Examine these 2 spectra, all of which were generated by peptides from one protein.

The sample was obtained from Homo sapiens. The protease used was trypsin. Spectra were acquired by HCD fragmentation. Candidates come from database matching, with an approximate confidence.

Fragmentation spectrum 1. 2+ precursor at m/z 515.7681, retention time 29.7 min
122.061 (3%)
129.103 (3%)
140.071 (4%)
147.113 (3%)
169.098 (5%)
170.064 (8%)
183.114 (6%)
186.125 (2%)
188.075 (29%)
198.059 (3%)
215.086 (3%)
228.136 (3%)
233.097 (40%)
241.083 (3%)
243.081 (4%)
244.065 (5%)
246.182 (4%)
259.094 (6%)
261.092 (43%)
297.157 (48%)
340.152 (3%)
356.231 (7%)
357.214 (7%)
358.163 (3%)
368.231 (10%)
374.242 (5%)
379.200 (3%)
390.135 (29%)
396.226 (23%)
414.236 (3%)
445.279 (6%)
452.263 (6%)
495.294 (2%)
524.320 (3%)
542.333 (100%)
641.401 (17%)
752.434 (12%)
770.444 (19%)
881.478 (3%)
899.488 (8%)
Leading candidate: MEQ[+0.9840]VPAQVK
Confidence in the match: almost certain, 99%
Alternatives: nothing close
Assigned peaks: y5+ (542.333), PAQ internal (297.157), b2+ (261.092), a2+ (233.097), b3+ (390.135), VPAQ internal (396.226), y7+ (770.444), y6+ (641.401), y8+ (899.488), y3-H2O+ (356.231), y3-NH3+ (357.214), y4+ (445.279), EQ[+0.9840] internal (259.094), PA internal (169.098), y3+ (374.242), y2+ (246.182), b2-H2O+ (243.081), EQ[+0.9840]V internal (358.163), y8-H2O+ (881.478), EQ[+0.9840]-H2O internal (241.083), EQ[+0.9840]V-H2O internal (340.152), QV internal (228.136), y1-H2O+ (129.103), y1+ (147.113)

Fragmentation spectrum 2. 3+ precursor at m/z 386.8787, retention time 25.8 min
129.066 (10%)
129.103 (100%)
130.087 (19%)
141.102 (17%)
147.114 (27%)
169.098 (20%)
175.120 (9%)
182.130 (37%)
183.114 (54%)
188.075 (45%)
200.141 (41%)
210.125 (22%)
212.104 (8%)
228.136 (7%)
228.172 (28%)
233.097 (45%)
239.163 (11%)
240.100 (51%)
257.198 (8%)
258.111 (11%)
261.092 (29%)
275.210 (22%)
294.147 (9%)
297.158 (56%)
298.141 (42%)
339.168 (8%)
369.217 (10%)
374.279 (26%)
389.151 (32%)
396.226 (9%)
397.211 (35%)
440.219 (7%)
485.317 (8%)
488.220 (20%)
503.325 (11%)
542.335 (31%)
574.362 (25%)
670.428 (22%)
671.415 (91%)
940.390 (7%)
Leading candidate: MEQVPAQ[+0.9840]VKK
Confidence in the match: almost certain, 99%
Alternatives: nothing close
Assigned peaks: y1-H2O+ (129.103), y6+ (671.415), a2+ (233.097), PAQ[+0.9840] internal (298.141), VPAQ[+0.9840] internal (397.211), b3+ (389.151), b2+ (261.092), y1+ (147.114), y3+ (374.279), y5+ (574.362), y2+ (275.210), b4+ (488.220), y1-NH3+ (130.087), y4+ (503.325), QVPA internal (396.226), y2-H2O+ (257.198)

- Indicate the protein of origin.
  Threonylcarbamoyladenosine tRNA methylthiotransferase (CDKAL1, Q5VV42).

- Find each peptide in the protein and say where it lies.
  MEQVPAQVK (405-413), MEQVPAQVKK (405-414).

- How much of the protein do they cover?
  10 out of 579 residues (2%).